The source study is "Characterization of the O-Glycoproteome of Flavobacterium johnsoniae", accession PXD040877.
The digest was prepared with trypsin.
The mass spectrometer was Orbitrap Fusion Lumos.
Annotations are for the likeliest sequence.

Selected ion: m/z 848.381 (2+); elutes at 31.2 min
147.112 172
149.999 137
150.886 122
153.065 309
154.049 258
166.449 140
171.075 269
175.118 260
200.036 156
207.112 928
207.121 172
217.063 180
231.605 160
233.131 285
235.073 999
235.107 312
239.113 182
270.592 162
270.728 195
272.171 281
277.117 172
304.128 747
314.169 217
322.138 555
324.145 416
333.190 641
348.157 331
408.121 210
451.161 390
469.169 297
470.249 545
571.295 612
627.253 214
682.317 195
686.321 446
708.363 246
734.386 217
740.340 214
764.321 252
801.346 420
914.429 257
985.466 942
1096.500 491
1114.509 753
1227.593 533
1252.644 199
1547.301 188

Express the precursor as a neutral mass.
(m/z − 1.00728) × 2 = 1694.747 Da.

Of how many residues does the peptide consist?
Residue count: 14.

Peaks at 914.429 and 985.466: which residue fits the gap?
The residue mass of alanine (A) is 71.037, which matches the gap of 71.037.

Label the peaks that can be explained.
y(1) = 147.112, y(2) = 333.190, y(3) = 470.249, y(4) = 571.295, y(5) = 686.321, y(6) = 801.346, y(7) = 914.429, y(8) = 985.466, y(9) = 1114.509, y(10) = 1227.593, b(2) = 235.107, b(3) = 322.138, b(4) = 469.169, y(9)-H2O = 1096.500, b(3)-H2O = 304.128, b(4)-H2O = 451.161, b(7)-H2O = 764.321, a(2) = 207.112, internal SM[+15.9949]-H2O = 217.063, internal SM[+15.9949] = 235.073, internal TH = 239.113, internal IEA = 314.169, internal HW = 324.145, internal SM[+15.9949]I = 348.157

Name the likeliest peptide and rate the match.
AYSM[+15.9949]IEALDDTHWK
Match confidence: 99%
Alternative assignments: nothing close

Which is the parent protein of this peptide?
Candidate deacetylase Carbohydrate esterase family 14 (Fjoh_2961, A5FFN5), residues 331 to 344.

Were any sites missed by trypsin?
There are none.